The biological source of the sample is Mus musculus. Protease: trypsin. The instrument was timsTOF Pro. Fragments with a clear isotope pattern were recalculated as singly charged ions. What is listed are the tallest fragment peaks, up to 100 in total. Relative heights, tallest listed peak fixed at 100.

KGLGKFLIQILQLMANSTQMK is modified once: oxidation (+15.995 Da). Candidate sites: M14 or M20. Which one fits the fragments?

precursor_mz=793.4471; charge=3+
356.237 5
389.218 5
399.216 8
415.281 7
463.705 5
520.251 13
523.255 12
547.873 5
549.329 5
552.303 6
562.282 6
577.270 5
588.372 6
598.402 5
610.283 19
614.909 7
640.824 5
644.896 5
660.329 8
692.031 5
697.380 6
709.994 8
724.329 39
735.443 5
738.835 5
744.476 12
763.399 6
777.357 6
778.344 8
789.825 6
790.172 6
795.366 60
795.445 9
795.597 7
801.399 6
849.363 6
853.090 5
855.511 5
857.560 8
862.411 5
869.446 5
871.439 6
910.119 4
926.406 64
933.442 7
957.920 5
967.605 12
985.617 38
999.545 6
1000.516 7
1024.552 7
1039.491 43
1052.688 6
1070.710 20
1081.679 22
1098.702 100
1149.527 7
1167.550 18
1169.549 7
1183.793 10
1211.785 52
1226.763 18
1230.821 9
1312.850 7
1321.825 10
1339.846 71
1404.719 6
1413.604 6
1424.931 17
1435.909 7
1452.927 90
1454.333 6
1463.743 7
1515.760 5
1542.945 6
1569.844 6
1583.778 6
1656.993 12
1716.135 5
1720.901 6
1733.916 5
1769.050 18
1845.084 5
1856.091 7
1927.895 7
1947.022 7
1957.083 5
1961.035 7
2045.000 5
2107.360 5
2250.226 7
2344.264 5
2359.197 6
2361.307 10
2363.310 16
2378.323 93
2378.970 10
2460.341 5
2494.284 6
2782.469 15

It is M20, and not M14, that fits y5 at 610.283, y6 at 724.329 and y7 at 795.366. The modification is on M20: KGLGKFLIQILQLMANSTQM[Oxidation]K.

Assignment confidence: near certain
Annotation: [(1098.702, "b10"), (2378.323, "parent"), (1452.927, "b13"), (1339.846, "b12"), (926.406, "y8"), (795.366, "y7"), (1211.785, "b11"), (1039.491, "y9"), (724.329, "y6"), (985.617, "b9"), (1081.679, "b10-NH3"), (1070.710, "a10"), (610.283, "y5"), (1769.050, "b16"), (1167.550, "y10"), (1424.931, "a13"), (520.251, "y9^2+"), (523.255, "y4"), (744.476, "b7"), (967.605, "b9-H2O"), (1183.793, "a11"), (1321.825, "b12-H2O"), (857.560, "b8"), (660.329, "y6-CH4SO"), (778.344, "y7-NH3"), (1435.909, "b13-NH3"), (1856.091, "b17"), (2250.226, "y20"), (777.357, "y7-H2O"), (463.705, "y8^2+"), (862.411, "y8-CH4SO"), (640.824, "y11^2+")]